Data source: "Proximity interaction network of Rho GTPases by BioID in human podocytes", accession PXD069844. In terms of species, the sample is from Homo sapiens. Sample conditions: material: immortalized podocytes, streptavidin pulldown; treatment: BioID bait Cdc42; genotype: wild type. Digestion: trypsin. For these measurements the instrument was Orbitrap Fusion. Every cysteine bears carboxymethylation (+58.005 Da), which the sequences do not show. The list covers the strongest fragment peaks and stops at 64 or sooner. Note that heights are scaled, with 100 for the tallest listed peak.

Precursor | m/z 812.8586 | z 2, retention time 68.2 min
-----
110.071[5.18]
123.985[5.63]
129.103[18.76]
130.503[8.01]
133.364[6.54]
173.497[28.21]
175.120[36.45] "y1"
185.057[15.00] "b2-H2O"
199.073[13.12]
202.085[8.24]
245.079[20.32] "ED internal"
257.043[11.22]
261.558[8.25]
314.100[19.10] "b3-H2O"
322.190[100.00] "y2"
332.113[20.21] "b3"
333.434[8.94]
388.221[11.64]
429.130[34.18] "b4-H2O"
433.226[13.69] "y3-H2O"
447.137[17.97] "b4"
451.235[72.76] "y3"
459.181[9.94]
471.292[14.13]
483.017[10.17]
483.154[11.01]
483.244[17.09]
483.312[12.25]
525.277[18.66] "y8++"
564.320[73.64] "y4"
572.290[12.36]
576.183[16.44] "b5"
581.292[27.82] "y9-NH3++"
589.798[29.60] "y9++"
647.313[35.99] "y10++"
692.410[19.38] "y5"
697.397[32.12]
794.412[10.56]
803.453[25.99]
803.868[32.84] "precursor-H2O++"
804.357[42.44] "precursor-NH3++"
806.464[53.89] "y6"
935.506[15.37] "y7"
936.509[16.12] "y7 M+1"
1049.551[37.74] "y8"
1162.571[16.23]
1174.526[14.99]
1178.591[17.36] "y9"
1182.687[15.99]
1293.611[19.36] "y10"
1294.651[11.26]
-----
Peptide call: [+27.9949]-SSEDENENKIEFR
Confidence: fairly confident, 90%
Chemical formula: C66H101N19O29; Theoretical neutral mass: 1623.7013 Da; Protein match: BTB/POZ domain-containing protein KCTD3 (KCTD3, Q9Y597); Organism: Homo sapiens; Precursor neutral mass: 1623.703 Da